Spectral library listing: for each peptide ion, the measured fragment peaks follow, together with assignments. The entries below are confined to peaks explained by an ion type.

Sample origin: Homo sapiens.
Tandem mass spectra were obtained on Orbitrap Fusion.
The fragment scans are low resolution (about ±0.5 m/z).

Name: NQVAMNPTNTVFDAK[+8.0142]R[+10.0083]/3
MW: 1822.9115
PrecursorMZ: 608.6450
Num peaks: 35
167.1 115 y_1-H2O+
185.1 446 y_1+
215.1 75 a_2+
226.0 471 b_2-NH3+
243.1 999 b_2+
325.2 204 b_3-NH3+
342.2 405 b_3+
392.3 464 y_3+
396.2 142 b_4-NH3+
413.2 126 b_4+
485.0 144 y_8++
507.3 217 y_4+
535.4 92 y_9++
584.0 714 y_10++
641.3 152 y_11++ or b_6-NH3+
654.4 745 y_5+
655.3 168 y_5+ isotope
658.4 85 b_6+
706.6 72 y_12++
753.4 318 y_6+
754.4 117 y_6+ isotope
836.4 80 y_7-H2O+
854.5 354 y_7+
951.5 173 y_8-NH3+
968.5 755 y_8+
969.5 314 y_8+ isotope
1052.6 90 y_9-NH3+
1069.5 422 y_9+
1070.6 160 y_9+ isotope
1149.6 201 y_10-NH3+
1150.5 88 y_10-NH3+ isotope
1166.5 846 y_10+
1167.6 388 y_10+ isotope
1280.6 169 y_11+
1281.6 99 y_11+ isotope
ID confidence: high

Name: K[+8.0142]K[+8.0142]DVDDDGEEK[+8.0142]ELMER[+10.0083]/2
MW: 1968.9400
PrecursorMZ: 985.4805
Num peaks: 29
185.1 176 y_1+
273.2 98 b_2+
388.2 112 b_3+
470.2 65 b_4-NH3+
487.3 79 b_4+
558.3 164 y_4+
602.4 163 b_5+
687.3 180 y_5+
717.3 122 b_6+
804.4 226 a_7+
823.4 105 y_6+
832.4 150 b_7+
849.5 295 y_14++
917.4 204 y_15++
952.4 106 y_7+
976.5 999 precursor-H2O++
1138.5 431 y_9+
1139.5 187 y_9+ isotope
1147.5 74 b_10+
1253.6 270 y_10+
1254.5 114 y_10+ isotope
1368.5 234 y_11+
1369.5 142 y_11+ isotope
1483.6 267 y_12+
1484.5 173 y_12+ isotope
1582.7 146 y_13+
1583.6 100 y_13+ isotope
1697.6 135 y_14+
1698.7 93 y_14+ isotope
ID confidence: high

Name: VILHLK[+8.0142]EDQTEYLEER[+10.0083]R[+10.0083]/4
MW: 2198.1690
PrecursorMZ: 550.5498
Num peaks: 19
176.1 146 y_2++
185.2 621 y_1+
213.1 192 b_2+
298.4 145 a_3+
351.2 85 y_2+
480.3 82 y_3+
558.4 186 y_8++ or b_5-H2O+
591.3 83 y_4-H2O+
622.5 345 y_9++
625.4 750 y_14+++
679.8 184 y_10++
700.9 127 y_16+++
744.4 333 y_11++
812.6 631 y_12++
860.6 100 b_14++
869.0 999 y_13++
885.5 48 y_6+
937.7 98 y_14++
996.5 41 y_7-H2O+
ID confidence: high